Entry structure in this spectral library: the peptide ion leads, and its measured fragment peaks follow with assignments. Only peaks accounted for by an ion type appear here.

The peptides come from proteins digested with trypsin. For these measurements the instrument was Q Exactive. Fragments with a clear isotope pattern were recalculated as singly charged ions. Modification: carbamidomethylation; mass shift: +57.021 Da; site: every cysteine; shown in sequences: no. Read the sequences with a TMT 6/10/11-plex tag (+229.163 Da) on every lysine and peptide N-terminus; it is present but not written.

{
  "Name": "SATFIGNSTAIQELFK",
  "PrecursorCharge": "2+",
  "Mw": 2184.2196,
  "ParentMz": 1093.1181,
  "mzs": [120.081,230.170,289.207,317.202,360.244,376.276,388.239,461.292,471.277,489.287,523.344,608.361,618.345,636.356,636.428,721.445,749.440,765.471,806.461,876.503,893.530,920.504,1006.613,1179.619,1436.787],
  "intensities": [13,100,5,15,8,44,14,6,3,27,17,12,6,28,12,5,14,6,6,3,8,5,4,4,3],
  "label": ["F immonium","cleaved tag","a1","b1","a2","y1","b2","a3","b3-H2O","b3","y2","a4","b4-H2O","b4","y3","a5","b5","y4","b6","y5-NH3","y5","b7","y6","b10","y11"]
}
How sure: 99%